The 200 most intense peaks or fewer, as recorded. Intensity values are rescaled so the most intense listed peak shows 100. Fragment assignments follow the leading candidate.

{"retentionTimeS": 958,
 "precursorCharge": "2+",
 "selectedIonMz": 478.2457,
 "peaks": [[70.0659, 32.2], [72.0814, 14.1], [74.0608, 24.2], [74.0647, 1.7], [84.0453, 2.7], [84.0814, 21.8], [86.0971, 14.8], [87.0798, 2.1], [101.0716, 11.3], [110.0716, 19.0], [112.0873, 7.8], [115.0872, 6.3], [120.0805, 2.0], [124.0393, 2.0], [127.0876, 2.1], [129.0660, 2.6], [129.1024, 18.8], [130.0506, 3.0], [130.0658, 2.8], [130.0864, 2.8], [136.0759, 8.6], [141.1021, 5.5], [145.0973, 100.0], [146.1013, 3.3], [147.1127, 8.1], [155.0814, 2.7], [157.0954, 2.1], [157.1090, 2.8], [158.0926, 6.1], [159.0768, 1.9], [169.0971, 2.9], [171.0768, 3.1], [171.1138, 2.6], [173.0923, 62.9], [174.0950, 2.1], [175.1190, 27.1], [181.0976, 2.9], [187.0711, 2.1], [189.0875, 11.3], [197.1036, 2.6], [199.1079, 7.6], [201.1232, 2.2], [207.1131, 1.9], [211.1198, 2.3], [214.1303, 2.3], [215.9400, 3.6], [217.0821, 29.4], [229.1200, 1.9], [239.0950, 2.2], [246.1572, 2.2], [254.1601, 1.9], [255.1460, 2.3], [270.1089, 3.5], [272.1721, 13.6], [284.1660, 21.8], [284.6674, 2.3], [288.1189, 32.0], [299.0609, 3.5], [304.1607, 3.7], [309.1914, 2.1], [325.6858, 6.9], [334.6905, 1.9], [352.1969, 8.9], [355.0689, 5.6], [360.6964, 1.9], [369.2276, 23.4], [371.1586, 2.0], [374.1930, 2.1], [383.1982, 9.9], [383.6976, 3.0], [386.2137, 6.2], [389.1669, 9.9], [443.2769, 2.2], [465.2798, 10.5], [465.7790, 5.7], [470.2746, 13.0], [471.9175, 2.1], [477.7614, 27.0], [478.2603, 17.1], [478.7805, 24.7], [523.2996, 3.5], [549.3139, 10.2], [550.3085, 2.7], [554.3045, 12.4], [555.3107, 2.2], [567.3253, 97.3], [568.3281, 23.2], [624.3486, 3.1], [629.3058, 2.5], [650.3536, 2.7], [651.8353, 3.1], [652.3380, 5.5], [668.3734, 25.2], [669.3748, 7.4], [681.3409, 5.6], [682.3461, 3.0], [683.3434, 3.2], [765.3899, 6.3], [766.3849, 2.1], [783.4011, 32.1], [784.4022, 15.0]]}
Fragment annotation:
175.1190: y1 +R
272.1721: y2 +P
369.2276: y3 +P
470.2746: y4 +T
567.3253: y5 +P
284.1660: y5 2+
668.3734: y6 +T
334.6905: y6 2+
783.4011: y7 +D
173.0923: b2 +TA
288.1189: b3 +D
389.1669: b4 +T
157.1090: y1-H2O
158.0926: y1-NH3
254.1601: y2-H2O
255.1460: y2-NH3
352.1969: y3-NH3
549.3139: y5-H2O
325.6858: y6-H2O 2+
765.3899: y7-H2O
383.1982: y7-H2O 2+
155.0814: b2-H2O
270.1089: b3-H2O
371.1586: b4-H2O
74.0608: a1
145.0973: a2
159.0768: internal AD-CO
171.1138: internal TP-CO
181.0976: internal TP-H2O
187.0711: internal AD
189.0875: internal DT-CO
199.1079: internal TP
217.0821: internal DT
70.0659: immonium P
112.0873: immonium R-NH3
146.1013: a2 iso1
174.0950: b2 iso1
284.6674: y5 2+ iso1
383.6976: y7-H2O 2+ iso1
568.3281: y5 iso1
669.3748: y6 iso1
784.4022: y7 iso1
Candidate sequences: {"TADTPTPPR": "99%"}
Explained intensity: 67%
Bonds covered: 7 of 8
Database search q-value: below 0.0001
Taxon: Frankia alni
Precursor neutral mass: 954.477 Da
Residues the ladder does not order: T1-A2

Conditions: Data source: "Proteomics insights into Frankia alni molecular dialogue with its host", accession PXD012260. The sample was prepared from Frankia alni ACN14a. Recorded for this sample: strain: ACN14a. Peptides were generated by digestion with trypsin. Spectrometer: Q Exactive.